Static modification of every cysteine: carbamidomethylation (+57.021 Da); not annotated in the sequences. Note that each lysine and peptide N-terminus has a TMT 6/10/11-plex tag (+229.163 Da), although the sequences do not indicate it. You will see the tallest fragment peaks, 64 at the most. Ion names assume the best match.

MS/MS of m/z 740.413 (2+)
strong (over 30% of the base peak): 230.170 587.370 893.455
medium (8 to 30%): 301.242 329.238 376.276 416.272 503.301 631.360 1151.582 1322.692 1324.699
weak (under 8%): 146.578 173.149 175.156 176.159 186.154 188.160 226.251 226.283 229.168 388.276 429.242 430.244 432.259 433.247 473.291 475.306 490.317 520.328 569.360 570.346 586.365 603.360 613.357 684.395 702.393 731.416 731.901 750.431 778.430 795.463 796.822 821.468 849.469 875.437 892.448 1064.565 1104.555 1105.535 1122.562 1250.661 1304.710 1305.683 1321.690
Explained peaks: 230.170 is cleaved tag | 301.242 is a1 | 329.238 is b1 | 376.276 is y1 | 388.276 is a2 | 416.272 is b2 | 473.291 is y2-NH3 | 475.306 is a3 | 490.317 is y2 | 503.301 is b3 | 569.360 is y3-H2O | 570.346 is y3-NH3 | 587.370 is y3 | 613.357 is b4-H2O | 631.360 is b4 | 684.395 is y4-H2O | 702.393 is y4 | 731.416 is p-H2O^2+ | 731.901 is p-NH3^2+ | 750.431 is a5 | 778.430 is b5 | 849.469 is y5 | 875.437 is b6-H2O | 893.455 is b6 | 1064.565 is y7 | 1104.555 is b8 | 1151.582 is y8
ID: VSSQFDPNK [very high]
Modified residues: only the fixed ones; Theoretical neutral mass: 1478.8135 Da; Share of listed intensity explained: 80%; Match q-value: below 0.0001; Organism: Homo sapiens; Measured neutral mass: 1478.811 Da; Stretches of unproven order: none

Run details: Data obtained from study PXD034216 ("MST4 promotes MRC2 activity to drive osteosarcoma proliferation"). Species sampled: Homo sapiens. The protease here was trypsin. Fragmentation was carried out by HCD, with Orbitrap Fusion as the instrument.